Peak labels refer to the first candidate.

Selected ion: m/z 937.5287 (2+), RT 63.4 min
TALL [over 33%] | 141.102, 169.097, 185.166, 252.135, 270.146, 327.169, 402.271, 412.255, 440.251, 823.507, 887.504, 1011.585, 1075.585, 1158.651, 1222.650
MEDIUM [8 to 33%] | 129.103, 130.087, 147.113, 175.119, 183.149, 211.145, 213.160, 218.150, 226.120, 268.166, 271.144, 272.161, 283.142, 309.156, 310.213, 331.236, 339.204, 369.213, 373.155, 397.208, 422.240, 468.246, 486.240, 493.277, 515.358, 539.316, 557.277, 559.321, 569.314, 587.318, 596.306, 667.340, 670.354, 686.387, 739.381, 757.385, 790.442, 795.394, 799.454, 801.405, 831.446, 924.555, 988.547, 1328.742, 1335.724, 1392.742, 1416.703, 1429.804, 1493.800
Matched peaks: 147.11 y1+ +K; 218.15 y2+ +A; 331.24 y3+ +L; 402.27 y4+ +A; 515.36 y5+ +L; 790.44 y8+ +GM(ox)A; 887.50 y9+ +P; 988.55 y10+ +T; 1075.59 y11+ +S; 1222.65 y12+ +F; 1335.72 y13+ +L; 1392.74 y14+ +G; 1493.80 y15+ +T; 831.45 y17++ +PA; 213.16 b2+ +VL; 310.21 b3+ +P; 539.32 b6+ +ATG; 129.10 y1-H2O+; 130.09 y1-NH3+; 823.51 y9-CH4SO+; 924.56 y10-CH4SO+; 1011.59 y11-CH4SO+; 1158.65 y12-CH4SO+; 1429.80 y15-CH4SO+; 799.45 y17-CH4SO++; 185.17 a2+; 252.14 int PAT-H2O; 270.15 int PAT; 272.16 int TGL; 327.17 int PATG; 373.16 int PGM(ox)A; 440.25 int PATGL; 486.24 int PGM(ox)AL; 557.28 int PGM(ox)ALA; 587.32 int PATGLF
Best candidate: VLPATGLFSTPGM(ox)ALALAK (0.99)
Modifications: oxidation on M13; Monoisotopic mass: 1873.0383 Da; Mass error: +2.4 ppm; Share of listed intensity explained: 65%; Bonds covered: 15 of 18; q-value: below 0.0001; Measured neutral mass: 1873.043 Da; Order not shown by the fragments: V1-L2, G12-A14

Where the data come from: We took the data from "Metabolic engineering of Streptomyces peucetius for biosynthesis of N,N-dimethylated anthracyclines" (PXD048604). Species sampled: Streptomyces peucetius subsp. caesius. The protein sample was treated with trypsin for digestion. The peptide ions were fragmented by HCD; the mass spectrometer was Q Exactive HF.